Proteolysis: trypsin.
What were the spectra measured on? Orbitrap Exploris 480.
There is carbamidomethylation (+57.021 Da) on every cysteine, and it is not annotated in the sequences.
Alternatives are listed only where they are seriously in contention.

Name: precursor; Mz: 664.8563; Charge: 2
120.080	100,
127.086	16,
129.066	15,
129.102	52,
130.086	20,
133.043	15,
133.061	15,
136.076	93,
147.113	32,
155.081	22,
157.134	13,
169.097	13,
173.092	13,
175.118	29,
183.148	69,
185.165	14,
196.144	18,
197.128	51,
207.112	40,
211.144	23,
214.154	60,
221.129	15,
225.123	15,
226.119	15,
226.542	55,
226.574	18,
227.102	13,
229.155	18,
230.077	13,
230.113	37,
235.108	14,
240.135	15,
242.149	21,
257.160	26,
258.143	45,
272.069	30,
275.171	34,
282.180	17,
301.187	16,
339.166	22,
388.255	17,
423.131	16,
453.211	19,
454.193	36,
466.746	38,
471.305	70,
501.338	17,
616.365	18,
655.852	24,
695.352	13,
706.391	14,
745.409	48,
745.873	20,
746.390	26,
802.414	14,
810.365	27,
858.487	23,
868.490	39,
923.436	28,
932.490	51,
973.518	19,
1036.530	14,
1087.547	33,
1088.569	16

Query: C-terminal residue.
The residue is lysine (K).

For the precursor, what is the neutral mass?
M = (m/z − 1.00728) × 2 = 1327.698 Da.

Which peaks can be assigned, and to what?
147.113 y1, 275.171 y2, 388.255 y3, 501.338 y4, 616.365 y5, 745.409 y6, 858.487 y7, 973.518 y8, 242.149 b2, 129.102 y1-18, 130.086 y1-17, 257.160 y2-18, 258.143 y2-17, 225.123 b2-17, 339.166 b3-17, 453.211 b4-18, 454.193 b4-17, 810.365 b7-18, 923.436 b8-18, 1036.530 b9-18, 214.154 a2, 655.852 precursor-18^2+

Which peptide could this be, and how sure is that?
QLNDIEDLIQK
Confidence: 0.99
Other possibilities: -